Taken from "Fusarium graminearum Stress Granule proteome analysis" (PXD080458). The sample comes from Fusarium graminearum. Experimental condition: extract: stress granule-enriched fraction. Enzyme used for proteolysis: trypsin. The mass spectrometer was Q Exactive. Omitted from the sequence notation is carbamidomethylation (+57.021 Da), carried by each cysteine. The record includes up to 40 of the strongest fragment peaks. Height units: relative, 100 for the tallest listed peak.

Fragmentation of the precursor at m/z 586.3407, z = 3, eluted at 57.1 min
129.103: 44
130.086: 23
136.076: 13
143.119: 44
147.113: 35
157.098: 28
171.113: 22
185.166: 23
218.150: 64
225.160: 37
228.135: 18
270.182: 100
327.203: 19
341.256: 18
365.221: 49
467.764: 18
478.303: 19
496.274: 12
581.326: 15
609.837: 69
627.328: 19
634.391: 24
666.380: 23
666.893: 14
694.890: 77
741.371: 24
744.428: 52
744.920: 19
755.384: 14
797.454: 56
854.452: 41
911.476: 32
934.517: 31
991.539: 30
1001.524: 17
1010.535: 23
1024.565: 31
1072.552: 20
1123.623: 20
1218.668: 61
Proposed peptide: VGIVGIGGLGHYGVIFAK (99%)
Formula: C84H133N21O20 | Calculated monoisotopic mass: 1756.0036 Da | Share of listed intensity explained: 74% | Bond coverage: 14 of 17 | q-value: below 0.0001 | From protein: alcohol dehydrogenase (NADP(+)) (FUG_LOCUS103806, A0A2H3FIE7) | Protein's organism: Gibberella zeae | Observed mass: 1756.000 Da | Stretches of unproven order: V1-G2, G8-L9, G13-V14
Fragment matches: [(147.113, "y1"), (218.150, "y2"), (365.221, "y3"), (478.303, "y4"), (634.391, "y6"), (797.454, "y7"), (934.517, "y8"), (467.764, "y8^2"), (991.539, "y9"), (496.274, "y9^2"), (581.326, "y11^2"), (1218.668, "y12"), (609.837, "y12^2"), (666.380, "y13^2"), (694.890, "y14^2"), (744.428, "y15^2"), (157.098, "b2"), (270.182, "b3"), (1123.623, "b12"), (130.086, "y1-17"), (129.103, "a2"), (143.119, "internal GI-28"), (171.113, "internal GI"), (228.135, "internal GIG"), (327.203, "internal GIVG"), (136.076, "immonium Y")]